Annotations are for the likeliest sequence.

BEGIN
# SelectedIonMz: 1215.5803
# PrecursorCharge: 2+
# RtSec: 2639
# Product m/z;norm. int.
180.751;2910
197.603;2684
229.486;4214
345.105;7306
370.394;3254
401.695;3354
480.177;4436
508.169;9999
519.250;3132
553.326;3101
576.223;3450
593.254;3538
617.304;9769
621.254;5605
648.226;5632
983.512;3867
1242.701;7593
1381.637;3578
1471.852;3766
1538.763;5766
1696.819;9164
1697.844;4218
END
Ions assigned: 617.304 = y5, 1538.763 = y14, 1696.819 = y16, 345.105 = b3, 508.169 = b4, 621.254 = b5, 480.177 = a4, 593.254 = a5
First choice: DDNYLLSAGADYTISTLHINSF
Estimated confidence: probable, 90%
Next best: n/a
Monoisotopic mass: 2429.1387 Da; Precursor mass error: +3.0 ppm; Bond coverage: 6 of 21; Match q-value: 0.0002; Order not fixed by the main ion series: D1-N3, S7-A8, G9-L17, H18-F22

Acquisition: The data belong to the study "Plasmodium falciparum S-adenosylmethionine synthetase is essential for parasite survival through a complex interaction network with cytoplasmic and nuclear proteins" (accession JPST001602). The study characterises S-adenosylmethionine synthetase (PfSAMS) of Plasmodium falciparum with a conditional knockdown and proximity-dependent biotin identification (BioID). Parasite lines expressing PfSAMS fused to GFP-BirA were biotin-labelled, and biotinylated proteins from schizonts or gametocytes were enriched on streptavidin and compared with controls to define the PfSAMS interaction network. Recorded for this sample: organism: Plasmodium falciparum; strain: NF54; extract: streptavidin pull-down of biotinylated proteins; method: nanoLC-MS/MS Orbitrap Exploris 480 DDA positive mode. Enzymatic digestion was performed using trypsin. Ion dissociation was performed by HCD.